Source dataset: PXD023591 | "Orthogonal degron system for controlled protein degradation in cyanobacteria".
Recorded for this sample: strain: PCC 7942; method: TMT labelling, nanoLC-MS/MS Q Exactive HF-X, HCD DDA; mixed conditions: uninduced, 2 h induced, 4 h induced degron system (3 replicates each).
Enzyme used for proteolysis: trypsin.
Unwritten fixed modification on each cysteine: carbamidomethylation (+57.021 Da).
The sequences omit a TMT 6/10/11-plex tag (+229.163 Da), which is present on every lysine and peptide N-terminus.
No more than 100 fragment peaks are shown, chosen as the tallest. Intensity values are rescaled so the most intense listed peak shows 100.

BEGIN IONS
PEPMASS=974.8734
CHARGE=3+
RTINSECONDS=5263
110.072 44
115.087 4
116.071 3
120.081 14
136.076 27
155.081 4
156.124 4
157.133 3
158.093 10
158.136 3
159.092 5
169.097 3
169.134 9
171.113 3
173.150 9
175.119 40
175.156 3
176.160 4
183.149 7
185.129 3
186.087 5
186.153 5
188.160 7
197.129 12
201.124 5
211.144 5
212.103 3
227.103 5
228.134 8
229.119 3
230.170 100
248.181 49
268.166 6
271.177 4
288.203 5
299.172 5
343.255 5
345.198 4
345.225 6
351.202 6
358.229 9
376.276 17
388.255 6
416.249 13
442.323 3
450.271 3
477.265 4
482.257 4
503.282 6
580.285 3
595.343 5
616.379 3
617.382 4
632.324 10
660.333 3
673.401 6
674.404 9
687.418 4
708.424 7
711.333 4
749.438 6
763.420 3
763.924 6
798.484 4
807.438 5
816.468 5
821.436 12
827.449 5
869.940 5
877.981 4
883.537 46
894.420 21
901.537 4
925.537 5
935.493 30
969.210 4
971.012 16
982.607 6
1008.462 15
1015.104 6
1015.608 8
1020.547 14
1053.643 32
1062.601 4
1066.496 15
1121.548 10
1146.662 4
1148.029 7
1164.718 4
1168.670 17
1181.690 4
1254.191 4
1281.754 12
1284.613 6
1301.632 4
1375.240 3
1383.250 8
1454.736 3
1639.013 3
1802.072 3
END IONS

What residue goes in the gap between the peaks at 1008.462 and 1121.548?
Subtraction gives 113.086, which matches the residue mass of leucine or isoleucine (L/I) (113.084).

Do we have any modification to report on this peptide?
No, none.

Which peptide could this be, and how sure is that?
WSEFDNIYKLDAVPVATVQLR (confidence 0.99)

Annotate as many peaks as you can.
- 120.081: F immonium
- 136.076: Y immonium
- 158.093: y1-NH3
- 159.092: W immonium
- 169.134: VP-CO internal
- 171.113: AV internal
- 175.119: y1
- 197.129: VP internal
- 201.124: TV internal
- 228.134: NI internal
- 229.119: LD internal
- 230.170: tag ion
- 268.166: AVP internal
- 271.177: y2-NH3
- 288.203: y2
- 388.255: a1
- 416.249: b1
- 503.282: b2
- 616.379: y5
- 632.324: b3
- 687.418: y6
- 749.438: YKLD internal
- 821.436: b9(2+)
- 877.981: b10(2+)
- 883.537: y8
- 894.420: b5
- 901.537: y14(2+)
- 935.493: b11(2+)
- 969.210: prec-NH3(3+)
- 971.012: b12(2+)
- 982.607: y9
- 1008.462: b6
- 1015.104: y16(2+)
- 1015.608: y16(2+) M+1
- 1020.547: b13(2+)
- 1053.643: y10
- 1121.548: b7
- 1168.670: y11
- 1254.191: b18(2+)
- 1281.754: y12
- 1284.613: b8
- 1639.013: y13
- 1802.072: y14

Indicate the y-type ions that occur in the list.
y1, y2, y5, y6, y8, y9, y10, y11, y12, y13, y14 and y16.

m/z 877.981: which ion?
The ion observed at m/z 877.981 is b10(2+). It represents the first 10 residues (WSEFDNIYKL), charge 2+.

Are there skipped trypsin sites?
The number of missed sites is 1: after K9.